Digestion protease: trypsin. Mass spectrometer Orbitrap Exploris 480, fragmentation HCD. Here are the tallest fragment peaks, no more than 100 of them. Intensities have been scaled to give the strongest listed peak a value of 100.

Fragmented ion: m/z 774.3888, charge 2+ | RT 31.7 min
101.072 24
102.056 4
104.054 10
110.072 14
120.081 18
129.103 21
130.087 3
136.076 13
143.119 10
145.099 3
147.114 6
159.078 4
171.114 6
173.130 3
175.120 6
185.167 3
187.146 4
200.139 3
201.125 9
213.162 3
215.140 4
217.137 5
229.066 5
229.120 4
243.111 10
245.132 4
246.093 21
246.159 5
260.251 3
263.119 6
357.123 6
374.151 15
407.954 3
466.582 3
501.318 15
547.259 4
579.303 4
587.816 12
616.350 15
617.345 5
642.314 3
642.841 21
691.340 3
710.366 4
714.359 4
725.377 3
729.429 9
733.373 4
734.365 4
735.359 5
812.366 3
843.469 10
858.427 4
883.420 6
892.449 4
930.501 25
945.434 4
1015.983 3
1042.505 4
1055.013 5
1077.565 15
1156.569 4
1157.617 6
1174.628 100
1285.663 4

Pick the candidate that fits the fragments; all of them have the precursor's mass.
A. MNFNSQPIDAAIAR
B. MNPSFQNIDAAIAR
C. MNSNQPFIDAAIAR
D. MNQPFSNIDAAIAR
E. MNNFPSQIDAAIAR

Candidate D. Totals of matched b and y ions: 6 for A, 7 for B, 6 for C, 12 for D and 6 for E.

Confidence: high, 99%
Explained peaks:
1174.628  y11
930.501  y9
101.072  Q immonium
246.093  b2
642.841  y12-H2O++
120.081  F immonium
1077.565  y10
501.318  y5
374.151  b3
616.350  y6
587.816  y11++
104.054  M immonium
843.469  y8
243.111  NQ internal
729.429  y7
201.125  ID-CO internal
175.120  y1
1157.617  y11-NH3
357.123  b3-NH3
229.066  b2-NH3
246.159  y2
245.132  PF internal
579.303  y11-NH3++
1285.663  y12-NH3
229.120  ID internal